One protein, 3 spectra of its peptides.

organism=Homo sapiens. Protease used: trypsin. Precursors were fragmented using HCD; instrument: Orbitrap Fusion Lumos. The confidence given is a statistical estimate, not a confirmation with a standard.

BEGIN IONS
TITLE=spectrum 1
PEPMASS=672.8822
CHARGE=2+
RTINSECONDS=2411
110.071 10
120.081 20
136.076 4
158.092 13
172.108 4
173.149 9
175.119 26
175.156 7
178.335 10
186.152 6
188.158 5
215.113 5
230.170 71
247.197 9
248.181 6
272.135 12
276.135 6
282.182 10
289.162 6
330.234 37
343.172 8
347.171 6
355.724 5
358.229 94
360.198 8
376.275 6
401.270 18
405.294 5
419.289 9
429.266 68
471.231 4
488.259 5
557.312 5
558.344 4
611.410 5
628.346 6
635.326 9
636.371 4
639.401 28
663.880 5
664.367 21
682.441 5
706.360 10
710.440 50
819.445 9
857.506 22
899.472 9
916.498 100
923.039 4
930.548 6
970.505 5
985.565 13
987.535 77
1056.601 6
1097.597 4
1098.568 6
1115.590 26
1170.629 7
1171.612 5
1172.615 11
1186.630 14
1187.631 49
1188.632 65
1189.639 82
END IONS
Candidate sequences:
- [TMT6plex]-QAPLAFQAGGR, 99%
Fragment assignments:
ion	m/z
y1+	175.119
y3+	289.162
y4+	360.198
y5+	488.259
y6+	635.326
y7+	706.360
y8+	819.445
y9+	916.498
y10+	987.535
b1+	358.229
b2+	429.266
b4+	639.401
b5+	710.440
b6+	857.506
b7+	985.565
b8+	1056.601
y1-NH3+	158.092
y2-NH3+	215.113
y3-NH3+	272.135
y4-NH3+	343.172
y5-NH3+	471.231
y9-NH3+	899.472
y10-NH3+	970.505
a1+	330.234
a2+	401.270
a4+	611.410
a5+	682.441
prec-H2O++	663.880
prec-NH3++	664.367
int FQ	276.135
int APL	282.182
int AFQ	347.171
int PLAFQA	628.346
immonium F	120.081
whole tag	230.170

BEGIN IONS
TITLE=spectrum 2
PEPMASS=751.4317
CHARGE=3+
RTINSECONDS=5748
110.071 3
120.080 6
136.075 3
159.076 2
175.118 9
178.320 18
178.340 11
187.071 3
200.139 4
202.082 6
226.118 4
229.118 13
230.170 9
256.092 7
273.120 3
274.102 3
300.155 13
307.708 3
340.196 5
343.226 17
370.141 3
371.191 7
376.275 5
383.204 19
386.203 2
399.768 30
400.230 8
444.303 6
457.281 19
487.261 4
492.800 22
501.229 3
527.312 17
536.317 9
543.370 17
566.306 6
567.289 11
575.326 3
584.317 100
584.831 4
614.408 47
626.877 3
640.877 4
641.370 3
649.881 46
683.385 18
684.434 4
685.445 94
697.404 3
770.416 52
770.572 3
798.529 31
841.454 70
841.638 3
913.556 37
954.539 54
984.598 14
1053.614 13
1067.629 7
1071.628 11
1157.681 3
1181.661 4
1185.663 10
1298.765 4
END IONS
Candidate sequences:
- [TMT6plex]-ITVAALDASNLLASVPSPQR, 99%
Fragment assignments:
ion	m/z
y1+	175.118
y3+	400.230
y4+	487.261
y5+	584.317
y6+	683.385
y7+	770.416
y8+	841.454
y9+	954.539
y10+	1067.629
y11+	1181.661
b2+	444.303
b3+	543.370
b4+	614.408
b5+	685.445
b6+	798.529
b7+	913.556
b8+	984.598
b9+	1071.628
b10+	1185.663
b11+	1298.765
y3-NH3+	383.204
y5-H2O+	566.306
y5-NH3+	567.289
b9-H2O+	1053.614
a10+	1157.681
int AS	159.076
int DA	187.071
int SN	202.082
int PQ	226.118
int LD	229.118
int DAS-H2O	256.092
int ASN	273.120
int DAS	274.102
int ALD	300.155
int AALD	371.191
int ASNL	386.203
whole tag	230.170

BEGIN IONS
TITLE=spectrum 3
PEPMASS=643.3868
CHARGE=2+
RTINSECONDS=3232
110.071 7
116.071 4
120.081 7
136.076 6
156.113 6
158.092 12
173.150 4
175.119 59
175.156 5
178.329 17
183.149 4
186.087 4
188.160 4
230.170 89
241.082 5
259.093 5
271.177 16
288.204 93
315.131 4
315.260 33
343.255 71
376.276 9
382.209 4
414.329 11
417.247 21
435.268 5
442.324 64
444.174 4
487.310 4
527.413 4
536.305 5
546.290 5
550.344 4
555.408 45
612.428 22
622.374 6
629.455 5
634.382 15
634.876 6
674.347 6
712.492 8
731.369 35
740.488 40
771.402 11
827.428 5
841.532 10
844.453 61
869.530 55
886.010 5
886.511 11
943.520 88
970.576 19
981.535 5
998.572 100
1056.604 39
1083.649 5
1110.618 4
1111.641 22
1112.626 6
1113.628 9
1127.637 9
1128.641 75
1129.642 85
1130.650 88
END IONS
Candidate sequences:
- [TMT6plex]-LVLGQEELR, 99%
Fragment assignments:
ion	m/z
y1+	175.119
y2+	288.204
y3+	417.247
y4+	546.290
y5+	674.347
y6+	731.369
y7+	844.453
y8+	943.520
b1+	343.255
b2+	442.324
b3+	555.408
b4+	612.428
b5+	740.488
b6+	869.530
b7+	998.572
y1-NH3+	158.092
y2-NH3+	271.177
y7-NH3+	827.428
a1+	315.260
a2+	414.329
a3+	527.413
a5+	712.492
a6+	841.532
a7+	970.576
prec-H2O++	634.382
prec-NH3++	634.876
int GQ	186.087
int EE-H2O	241.082
int EE	259.093
int GQE	315.131
int GQEE	444.174
whole tag	230.170

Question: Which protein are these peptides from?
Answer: Chondroitin sulfate proteoglycan 4 (CSPG4, Q6UVK1).